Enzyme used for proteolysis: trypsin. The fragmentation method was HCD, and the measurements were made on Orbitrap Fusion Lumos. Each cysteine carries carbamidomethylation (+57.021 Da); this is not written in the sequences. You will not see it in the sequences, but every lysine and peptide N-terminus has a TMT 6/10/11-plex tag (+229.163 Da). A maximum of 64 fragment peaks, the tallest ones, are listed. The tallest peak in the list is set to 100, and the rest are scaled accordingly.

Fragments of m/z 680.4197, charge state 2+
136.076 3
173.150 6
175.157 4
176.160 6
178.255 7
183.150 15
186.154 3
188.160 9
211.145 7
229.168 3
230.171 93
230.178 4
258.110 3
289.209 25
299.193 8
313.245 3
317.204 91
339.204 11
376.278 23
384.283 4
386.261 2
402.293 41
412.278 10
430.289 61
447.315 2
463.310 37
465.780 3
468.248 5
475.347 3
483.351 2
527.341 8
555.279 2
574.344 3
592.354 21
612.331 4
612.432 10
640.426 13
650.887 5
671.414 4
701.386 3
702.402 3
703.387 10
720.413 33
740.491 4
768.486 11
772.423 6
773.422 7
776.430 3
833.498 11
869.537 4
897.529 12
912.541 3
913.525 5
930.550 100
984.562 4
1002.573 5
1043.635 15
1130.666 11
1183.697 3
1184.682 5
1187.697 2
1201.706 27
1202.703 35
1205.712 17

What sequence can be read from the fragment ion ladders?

The precursor, m/z 680.4197 with charge state 2+, has neutral mass 1358.825 Da.

Reading the y ions from the C-terminus, with water plus a proton (19.018) as the start:
y1 376.278: +357.260 = K(+229.16)
y2 463.310: +87.032 = S
y3 592.354: +129.044 = E
y4 720.413: +128.059 = Q
y5 833.498: +113.085 = L/I
y6 930.550: +97.052 = P
y7 1043.635: +113.085 = L/I
Interval from the last y ion to the full peptide (MH+): 316.20 = S with the terminal +229.16

Stepping through the b ions from the N-terminus, beginning from a proton (1.007):
b1 317.204: +316.197 = S with the terminal +229.16
b2 430.289: +113.085 = L/I
b3 527.341: +97.052 = P
b4 640.426: +113.085 = L/I
b5 768.486: +128.060 = Q
b6 897.529: +129.043 = E
b7 984.562: +87.033 = S
The gap from the last b ion to the whole peptide (MH+, less water) is 357.26, which corresponds to K(+229.16)

The spectrum matches SLPIQESK, whose calculated mass is 1358.818 Da. Note that the steps do not separate L from I.

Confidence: confident
What each peak is: int. LP-28 at 183.150, int. LP at 211.145, whole tag at 230.171, int. QE at 258.110, a1 at 289.209, b1 at 317.204, int. PIQ at 339.204, y1 at 376.278, a2 at 402.293, b2-18 at 412.278, b2 at 430.289, y2 at 463.310, y6(2+) at 465.780, int. PIQE at 468.248, b3 at 527.341, int. PIQES at 555.279, y3-18 at 574.344, y3 at 592.354, a4 at 612.432, b4 at 640.426, p-18(2+) at 671.414, y4-18 at 702.402, y4-17 at 703.387, y4 at 720.413, a5 at 740.491, b5 at 768.486, y5 at 833.498, a6 at 869.537, b6 at 897.529, y6-18 at 912.541, y6-17 at 913.525, y6 at 930.550, b7 at 984.562, y7 at 1043.635